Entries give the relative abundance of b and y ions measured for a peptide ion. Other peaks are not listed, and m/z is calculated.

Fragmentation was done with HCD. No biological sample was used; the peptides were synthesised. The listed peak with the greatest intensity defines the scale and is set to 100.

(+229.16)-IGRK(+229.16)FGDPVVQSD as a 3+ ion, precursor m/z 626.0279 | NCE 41
134.0448 17 y1
221.0768 14 y2
343.2543 5 b1
349.1354 1 y3
400.2757 1 b2
457.3210 1 b4++
530.8552 1 b5++
556.3768 1 b3
559.3660 6 b6++
616.8794 100 b7++
665.4058 12 b8++
714.9400 15 b9++
764.4742 2 b10++
1232.7516 1 b7

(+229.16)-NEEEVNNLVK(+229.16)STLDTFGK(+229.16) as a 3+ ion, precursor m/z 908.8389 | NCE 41
344.2131 47 b1
376.2757 37 y1
433.2972 60 y2
473.2557 45 b2
580.3656 29 y3
602.2983 55 b3
681.4133 84 y4
727.9346 15 y9++
731.3409 100 b4
777.4688 9 y10++
796.4402 35 y5
814.4564 23 b10++
830.4093 43 b5
834.0108 4 y11++
857.9724 8 b11++
908.4963 14 b12++
909.5243 28 y6
944.4523 36 b6
948.0538 5 y13++
1010.5720 16 y7
1022.5518 20 b14++
1058.4952 46 b7
1097.6040 31 y8
1171.5792 24 b8
1270.6477 15 b9
1454.8619 5 y9

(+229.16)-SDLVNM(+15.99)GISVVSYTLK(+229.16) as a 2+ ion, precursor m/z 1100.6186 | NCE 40
317.2022 9 b1
376.2757 39 y1
432.2292 100 b2
489.3598 19 y2
545.3132 45 b3
590.4075 18 y3
644.3817 26 b4
753.4708 11 y4
758.4246 21 b5
840.5028 16 y5
905.4600 2 b6
939.5712 7 y6
962.4814 5 b7
1038.6396 3 y7
1125.6716 4 y8
1295.7772 2 y10

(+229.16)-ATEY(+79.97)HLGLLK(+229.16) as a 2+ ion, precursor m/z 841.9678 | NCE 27
301.2073 45 b1
376.2757 100 y1
402.2550 22 b2
489.3598 48 y2
531.2976 23 b3
602.4438 13 y3
659.4653 79 y4
691.8677 15 y9++
772.5494 26 y5
774.3273 17 b4
909.6083 25 y6
911.3862 24 b5
1024.4702 44 b6
1081.4917 13 b7
1152.6379 17 y7
1194.5758 33 b8
1281.6805 13 y8
1307.6598 43 b9
1382.7283 15 y9

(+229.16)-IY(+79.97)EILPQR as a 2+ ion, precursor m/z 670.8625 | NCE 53
175.1190 100 y1
303.1775 8 y2
343.2543 66 b1
400.2303 52 y3
513.3143 13 y4
586.2839 50 b2
626.3984 10 y5
715.3265 70 b3
755.4410 2 y6
828.4106 10 b4
941.4946 1 b5

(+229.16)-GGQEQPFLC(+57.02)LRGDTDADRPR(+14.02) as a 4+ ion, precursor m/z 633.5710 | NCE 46
189.1346 40 y1
221.6479 35 y3++
279.1613 2 y4++
286.1874 39 y2
287.1917 18 b1
314.6799 50 y5++
344.2131 55 b2
372.1934 1 y6++
422.7172 14 y7++
442.2885 16 y3
472.2717 100 b3
508.7414 2 y9++
520.2633 1 y13+++
557.3154 2 y4
601.3143 56 b4
601.6371 1 y15+++
628.3525 5 y5
729.3729 24 b5
743.3795 2 y6
826.4257 2 b6
844.4272 4 y7
973.4941 2 b7
1246.6088 1 b9

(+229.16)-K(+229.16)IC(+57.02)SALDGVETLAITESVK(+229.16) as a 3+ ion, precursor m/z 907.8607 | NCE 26
350.7597 3 b2++
376.2757 51 y1
430.7751 3 b3++
474.2910 6 b4++
475.3441 20 y2
509.8096 23 b5++
562.3762 46 y3
566.3516 23 b6++
587.4281 6 b1
623.8651 100 b7++
652.3759 83 b8++
691.4188 34 y4
700.5121 3 b2
701.9100 69 b9++
766.4313 97 b10++
792.4664 100 y5
816.9552 94 b11++
860.5428 3 b3
873.4973 40 b12++
905.5505 54 y6
909.0158 60 b13++
947.5748 3 b4
965.5578 9 b14++
976.5876 60 y7
1018.6119 9 b5
1089.6716 17 y8
1131.6960 9 b6
1190.7194 17 y9
1246.7230 17 b7
1303.7444 9 b8
1319.7620 17 y10
1402.8129 9 b9
1475.8518 9 y12
1531.8555 6 b10
1817.0243 3 b13

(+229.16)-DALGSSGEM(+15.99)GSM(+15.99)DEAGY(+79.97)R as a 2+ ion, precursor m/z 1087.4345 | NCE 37
175.1190 35 y1
345.1971 100 b1
416.2343 85 b2
418.1486 9 y2
475.1701 17 y3
529.3184 73 b3
546.2072 48 y4
586.3398 40 b4
673.3718 29 b5
675.2498 68 y5
760.4039 18 b6
790.2767 13 y6
817.4253 21 b7
946.4679 41 b8
1093.5033 6 b9

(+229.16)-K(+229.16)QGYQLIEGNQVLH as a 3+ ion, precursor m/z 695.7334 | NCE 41
156.0768 100 y1
269.1608 20 y2
294.2177 2 b1++
358.2470 3 b2++
368.2292 2 y3
386.7577 5 b3++
468.2894 11 b4++
532.3187 56 b5++
587.4281 3 b1
588.8607 50 b6++
645.4027 20 b7++
709.9240 14 b8++
715.4867 1 b2
738.4348 8 b9++
772.5081 1 b3
795.4562 10 b10++
859.4855 3 b11++
935.5715 2 b4
1063.6300 4 b5
1176.7141 3 b6
1289.7982 1 b7

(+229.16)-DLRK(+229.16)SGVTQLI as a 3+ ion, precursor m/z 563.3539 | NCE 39
132.1019 41 y1
245.1860 24 y2
307.6948 3 b3++
345.1971 100 b1
458.2812 25 b2
486.3238 11 b4++
529.8398 4 b5++
558.3505 19 b6++
607.8847 15 b7++
614.3823 4 b3
615.8902 12 y9++
630.3821 5 y6
658.4086 36 b8++
672.4323 40 y10++
722.4378 71 b9++
778.9799 5 b10++

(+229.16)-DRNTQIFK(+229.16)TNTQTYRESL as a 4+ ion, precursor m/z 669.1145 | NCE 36
132.1019 43 y1
219.1339 33 y2
251.1528 62 b2++
308.1742 33 b3++
345.1971 43 b1
358.6981 24 b4++
422.7274 57 b5++
479.2694 48 b6++
487.9575 19 b8+++
504.2776 19 y4
521.6400 24 b9+++
552.8036 24 b7++
559.6543 71 b10+++
593.3369 48 b11+++
615.3412 10 b3
636.0231 100 b12+++
667.3409 43 y5
724.0601 33 b14+++
731.4326 10 b8++
768.3887 67 y6
777.0869 24 y17+++
785.4254 38 y11++
838.9778 10 b10++
844.4474 14 b5
858.9595 67 y12++
896.4472 48 y7
915.5016 38 y13++
957.5315 10 b6
997.4949 38 y8
1104.6000 10 b7
1111.5378 24 y9
1212.5854 29 y10

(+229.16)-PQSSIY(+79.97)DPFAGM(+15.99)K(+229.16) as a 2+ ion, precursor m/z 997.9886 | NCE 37
376.2757 58 y1
455.2816 50 b2
523.3112 5 y2
542.3136 34 b3
580.3326 13 y3
629.3456 42 b4
651.3697 8 y4
742.4297 33 b5
895.4909 44 y6
985.4594 16 b6
1010.5178 5 y7
1100.4863 100 b7
1344.6074 6 b9
1415.6445 8 b10

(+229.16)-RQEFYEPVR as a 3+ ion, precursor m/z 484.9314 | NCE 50
175.1190 100 y1
186.1237 1 y3++
193.6393 12 b1++
257.6686 10 b2++
274.1874 9 y2
322.1899 64 b3++
371.2401 47 y3
386.2713 27 b1
395.7241 20 b4++
477.2558 9 b5++
500.2827 6 y4
514.3299 4 b2
541.7770 4 b6++
643.3725 12 b3
663.3461 8 y5
790.4409 9 b4
810.4145 4 y6
939.4570 2 y7
953.5042 2 b5
1082.5469 2 b6

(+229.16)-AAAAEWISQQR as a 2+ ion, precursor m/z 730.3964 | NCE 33
175.1190 62 y1
301.2073 77 b1
303.1775 12 y2
372.2444 59 b2
431.2361 8 y3
443.2816 49 b3
514.3187 36 b4
518.2681 23 y4
631.3522 13 y5
643.3613 100 b5
817.4315 36 y6
829.4406 56 b6
942.5247 26 b7
946.4741 12 y7
1017.5112 19 y8
1029.5566 10 b8
1088.5483 21 y9
1157.6152 3 b9
1159.5854 27 y10
1285.6738 7 b10